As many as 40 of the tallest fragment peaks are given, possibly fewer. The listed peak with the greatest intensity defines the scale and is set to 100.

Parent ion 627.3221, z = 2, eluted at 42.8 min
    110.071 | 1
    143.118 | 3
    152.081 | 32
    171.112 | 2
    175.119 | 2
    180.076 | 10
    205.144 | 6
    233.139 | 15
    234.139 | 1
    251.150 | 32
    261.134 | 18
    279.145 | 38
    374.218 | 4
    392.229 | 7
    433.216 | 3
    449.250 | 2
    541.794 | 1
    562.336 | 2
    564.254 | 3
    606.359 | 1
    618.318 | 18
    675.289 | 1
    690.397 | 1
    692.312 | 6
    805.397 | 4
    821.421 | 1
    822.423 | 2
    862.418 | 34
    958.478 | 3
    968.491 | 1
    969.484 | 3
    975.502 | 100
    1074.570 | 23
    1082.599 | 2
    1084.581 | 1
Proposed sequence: (ac)-HVIGLQMGSNR (confident)
PTMs: acetylation on the N-terminus | Elemental formula: C52H88N18O16S | Theoretical neutral mass: 1252.6346 Da | Mass error: -4.0 ppm | Explained intensity: 91% | Source protein: Transgelin (TAGLN, Q01995) | Protein positions: 173-183 | Residues the ladder does not order: G8-N10
Fragment ions:
175.12,y1+ +R
433.22,y4+ +GSN
564.25,y5+ +M
692.31,y6+ +Q
805.40,y7+ +L
862.42,y8+ +G
975.50,y9+ +I
1074.57,y10+ +V
180.08,b1+ +(ac)-H
279.15,b2+ +V
392.23,b3+ +I
449.25,b4+ +G
562.34,b5+ +L
690.40,b6+ +Q
675.29,y6-NH3+
958.48,y9-NH3+
261.13,b2-H2O+
374.22,b3-H2O+
152.08,a1+
251.15,a2+
618.32,precursor-H2O++
143.12,int IG-CO
171.11,int IG
110.07,imm. H

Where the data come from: Sample organism: Homo sapiens. The proteins were cleaved with trypsin. Fragmentation used: HCD.